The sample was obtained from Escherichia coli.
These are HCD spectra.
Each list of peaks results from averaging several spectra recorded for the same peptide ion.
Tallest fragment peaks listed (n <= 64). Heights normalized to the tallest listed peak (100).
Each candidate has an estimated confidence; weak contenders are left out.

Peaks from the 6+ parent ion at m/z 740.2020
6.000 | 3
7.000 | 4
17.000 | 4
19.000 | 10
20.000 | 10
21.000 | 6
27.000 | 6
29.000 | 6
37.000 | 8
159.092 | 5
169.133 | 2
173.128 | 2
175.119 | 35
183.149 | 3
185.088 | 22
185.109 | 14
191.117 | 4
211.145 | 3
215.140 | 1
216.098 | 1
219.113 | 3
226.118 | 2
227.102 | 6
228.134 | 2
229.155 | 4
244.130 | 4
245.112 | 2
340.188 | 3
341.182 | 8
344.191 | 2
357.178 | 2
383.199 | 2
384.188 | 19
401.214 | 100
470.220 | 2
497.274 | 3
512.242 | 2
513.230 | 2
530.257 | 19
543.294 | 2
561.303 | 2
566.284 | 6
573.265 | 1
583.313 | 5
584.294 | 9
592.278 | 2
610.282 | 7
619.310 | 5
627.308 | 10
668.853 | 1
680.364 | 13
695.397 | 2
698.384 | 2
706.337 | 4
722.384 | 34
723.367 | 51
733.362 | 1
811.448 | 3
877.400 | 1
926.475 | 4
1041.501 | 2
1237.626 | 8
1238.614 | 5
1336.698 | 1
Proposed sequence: AFATGLPVFMVN[+0.9840]TN[+0.9840]TWQTSLSLQSFNLEVPVDDHERIEK [25%]; else AFATGLPVFMVNTN[+0.9840]TWQTSLSLQSFN[+0.9840]LEVPVDDHERIEK [20%]; else AFATGLPVFMVN[+0.9840]TNTWQTSLSLQSFN[+0.9840]LEVPVDDHERIEK [15%]
Localization is not certain.
Fragment assignments (best match): y_6 (811.448), y_7 (926.475), y_8 (1041.501), y_10 (1237.626), y_10++ (619.310), y_11 (1336.698), y_11++ (668.853), y_12++ (733.362), y_18+++ (723.367), b_2 (219.113), b_6 (561.303), y_8-H2O++ (512.242), b_6-H2O (543.294), a_2 (191.117), Imm-W (159.092), y_10 isotope (1238.614)